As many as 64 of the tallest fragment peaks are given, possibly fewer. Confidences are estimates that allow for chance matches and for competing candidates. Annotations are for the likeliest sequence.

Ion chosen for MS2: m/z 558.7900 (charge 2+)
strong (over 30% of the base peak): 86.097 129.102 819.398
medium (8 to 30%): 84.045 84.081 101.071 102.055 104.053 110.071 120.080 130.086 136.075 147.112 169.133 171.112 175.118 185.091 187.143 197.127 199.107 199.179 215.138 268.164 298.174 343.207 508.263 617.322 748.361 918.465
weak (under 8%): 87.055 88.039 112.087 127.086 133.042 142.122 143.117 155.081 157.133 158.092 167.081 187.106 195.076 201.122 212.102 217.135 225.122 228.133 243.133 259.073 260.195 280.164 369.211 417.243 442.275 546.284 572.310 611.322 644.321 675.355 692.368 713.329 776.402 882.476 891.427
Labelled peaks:
ion	m/z
Imm-E-H2O	84.045
Imm-L/I	86.097
Imm-E	102.055
Imm-M	104.053
Imm-R-NH3	112.087
y1-NH3	158.092
internal-PV-CO	169.133
a2	171.112
y1	175.118
internal-PV	197.127
b2	199.107
internal-EI-CO	215.138
internal-EI-H2O	225.122
internal-EI	243.133
internal-PVA	268.164
b3-H2O	280.164
b3	298.174
b4	369.211
y3	417.243
y9++	508.263
y4	546.284
y5	617.322
y6	748.361
y7	819.398
y8	918.465
Peptide call: TPVAMAEIER
Confidence in the match: firm
Also possible: none
Mods: none; Molecular formula: C47H81N13O16S; Matched intensity: 58%; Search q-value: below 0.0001; Protein match: Coiled-coil and C2 domain-containing protein 1B (CC2D1A, A0A671TME7); Position in protein: 47-56; Taxon: Sparus aurata; Observed mass: 1115.565 Da; Stretches of unproven order: I8-E9

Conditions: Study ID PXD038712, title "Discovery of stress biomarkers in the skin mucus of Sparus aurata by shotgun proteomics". In terms of species, the sample is from Sparus aurata. Peptides were generated by digestion with trypsin. Acquisition was done on Q Exactive.